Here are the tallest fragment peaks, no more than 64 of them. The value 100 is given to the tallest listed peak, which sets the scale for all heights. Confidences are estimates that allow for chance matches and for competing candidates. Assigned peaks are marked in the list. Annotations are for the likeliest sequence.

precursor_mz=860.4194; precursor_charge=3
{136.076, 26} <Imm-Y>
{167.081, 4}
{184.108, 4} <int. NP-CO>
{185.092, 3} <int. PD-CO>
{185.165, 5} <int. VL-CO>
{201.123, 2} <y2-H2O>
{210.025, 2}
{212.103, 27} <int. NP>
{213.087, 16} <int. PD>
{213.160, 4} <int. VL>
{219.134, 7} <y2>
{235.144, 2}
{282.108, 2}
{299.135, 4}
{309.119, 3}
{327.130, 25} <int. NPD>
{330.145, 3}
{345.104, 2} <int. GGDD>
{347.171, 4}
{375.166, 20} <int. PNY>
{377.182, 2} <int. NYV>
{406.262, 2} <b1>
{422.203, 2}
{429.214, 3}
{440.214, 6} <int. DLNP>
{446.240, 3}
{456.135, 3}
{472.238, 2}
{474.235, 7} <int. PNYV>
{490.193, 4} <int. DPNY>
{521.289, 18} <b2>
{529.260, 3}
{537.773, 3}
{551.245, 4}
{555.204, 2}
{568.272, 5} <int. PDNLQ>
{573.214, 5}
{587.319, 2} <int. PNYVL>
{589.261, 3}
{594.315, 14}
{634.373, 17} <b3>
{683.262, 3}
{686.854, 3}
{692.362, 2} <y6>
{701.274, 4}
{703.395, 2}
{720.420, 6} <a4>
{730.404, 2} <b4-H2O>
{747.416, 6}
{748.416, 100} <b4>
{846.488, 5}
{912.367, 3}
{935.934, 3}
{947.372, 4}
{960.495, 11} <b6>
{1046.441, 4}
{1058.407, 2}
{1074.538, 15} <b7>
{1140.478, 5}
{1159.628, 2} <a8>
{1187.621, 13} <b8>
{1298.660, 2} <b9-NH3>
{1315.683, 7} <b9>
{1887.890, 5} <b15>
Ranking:
- (+304.21)-TDLNPDNLQGGDDLDPNYVLS | firm, 99%
Backbone bonds with an ion: 10 of 20
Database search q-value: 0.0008
Neutral mass: 2578.236 Da
Peptide ends: one end was not made by the enzyme

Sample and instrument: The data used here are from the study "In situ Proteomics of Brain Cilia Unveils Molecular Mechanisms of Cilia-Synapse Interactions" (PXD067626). Derived from Mus musculus. Recorded for this sample: extract: streptavidin-enriched biotinylated proteins; fraction: fraction 3. For digestion, trypsin was used. Tandem mass spectra were obtained by HCD.